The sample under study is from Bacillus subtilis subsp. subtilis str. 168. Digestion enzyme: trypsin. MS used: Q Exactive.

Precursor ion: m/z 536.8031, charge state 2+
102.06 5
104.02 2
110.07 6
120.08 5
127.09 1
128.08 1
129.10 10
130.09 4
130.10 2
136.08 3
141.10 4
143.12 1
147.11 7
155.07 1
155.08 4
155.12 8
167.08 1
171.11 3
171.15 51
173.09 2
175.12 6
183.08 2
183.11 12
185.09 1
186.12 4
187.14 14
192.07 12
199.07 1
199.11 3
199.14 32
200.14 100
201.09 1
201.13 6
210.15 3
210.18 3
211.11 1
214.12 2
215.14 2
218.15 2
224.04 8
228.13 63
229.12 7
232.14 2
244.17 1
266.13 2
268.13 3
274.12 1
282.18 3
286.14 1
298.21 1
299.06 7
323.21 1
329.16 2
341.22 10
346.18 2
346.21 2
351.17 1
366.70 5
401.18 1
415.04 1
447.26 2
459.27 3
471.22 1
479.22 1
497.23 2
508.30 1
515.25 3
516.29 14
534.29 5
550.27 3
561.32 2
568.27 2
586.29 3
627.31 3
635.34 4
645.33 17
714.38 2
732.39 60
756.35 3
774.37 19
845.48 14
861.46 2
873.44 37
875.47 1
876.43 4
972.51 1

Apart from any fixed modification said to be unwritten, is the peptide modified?
No, there is none to report.

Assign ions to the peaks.
147.11 = y1+, 218.15 = y2+, 447.26 = y5+, 534.29 = y6+, 635.34 = y7+, 732.39 = y8+, 366.70 = y8++, 845.48 = y9+, 228.13 = b2+, 341.22 = b3+, 129.10 = y1-H2O+, 130.09 = y1-NH3+, 201.13 = y2-NH3+, 714.38 = y8-H2O+, 211.11 = b2-NH3+, 323.21 = b3-H2O+, 200.14 = a2+, 171.11 = PT-CO internal, 199.11 = PT internal, 268.13 = PTS-H2O internal, 286.14 = PTS internal, 515.25 = PTSTGA internal

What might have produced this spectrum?
* NIIPTSTGAAK, confident, 99%

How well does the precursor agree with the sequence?
The calculated m/z is 536.8035, so the error is -0.7 ppm.

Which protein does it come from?
Glyceraldehyde-3-phosphate dehydrogenase 1 (gapA, P09124), residues 204 to 214.

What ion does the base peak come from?
What appears at m/z 200.14 is a2+, namely the first 2 residues (NI), charge 1+, minus CO.

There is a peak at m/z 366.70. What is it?
m/z: 366.70 | Ion: y8++ | Description: the last 8 residues (PTSTGAAK), charge 2+